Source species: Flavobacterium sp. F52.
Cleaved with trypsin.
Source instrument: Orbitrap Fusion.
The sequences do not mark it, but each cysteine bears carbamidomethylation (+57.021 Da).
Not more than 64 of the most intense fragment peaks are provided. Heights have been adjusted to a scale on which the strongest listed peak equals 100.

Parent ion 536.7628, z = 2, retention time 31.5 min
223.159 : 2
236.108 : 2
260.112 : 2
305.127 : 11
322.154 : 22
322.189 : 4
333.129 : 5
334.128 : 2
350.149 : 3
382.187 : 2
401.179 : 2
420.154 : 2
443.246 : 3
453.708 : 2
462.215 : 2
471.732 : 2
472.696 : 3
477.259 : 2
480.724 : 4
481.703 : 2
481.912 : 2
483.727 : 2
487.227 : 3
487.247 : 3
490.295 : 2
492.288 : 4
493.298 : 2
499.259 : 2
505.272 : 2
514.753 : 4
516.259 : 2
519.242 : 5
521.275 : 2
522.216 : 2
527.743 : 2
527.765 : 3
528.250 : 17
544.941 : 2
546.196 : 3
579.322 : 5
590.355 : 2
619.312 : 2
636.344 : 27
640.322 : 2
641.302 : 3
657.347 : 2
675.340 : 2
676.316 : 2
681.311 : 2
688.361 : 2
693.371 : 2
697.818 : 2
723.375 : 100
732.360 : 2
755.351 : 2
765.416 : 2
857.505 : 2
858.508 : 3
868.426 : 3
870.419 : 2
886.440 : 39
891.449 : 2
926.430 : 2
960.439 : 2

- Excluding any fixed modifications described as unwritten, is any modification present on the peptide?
  No modifications to list.

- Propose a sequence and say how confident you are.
  1. WYSGSGIFR | 99%

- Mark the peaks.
  322.154 [a2], 322.189 [y2], 350.149 [b2], 492.288 [y4], 528.250 [precursor-NH3++], 579.322 [y5], 619.312 [y6-NH3], 636.344 [y6], 723.375 [y7], 868.426 [y8-H2O], 886.440 [y8]

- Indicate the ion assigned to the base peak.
  m/z 723.375 is y7: the last 7 residues (SGSGIFR), charge 1+.

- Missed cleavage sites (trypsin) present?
  No site was missed.

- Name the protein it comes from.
  Beta-galactosidase (lacZ_2, A0AAC9D1W6, Flavobacterium anhuiense), residues 174 to 182; number of other genes with the same peptide: 2.

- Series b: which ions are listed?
  b2.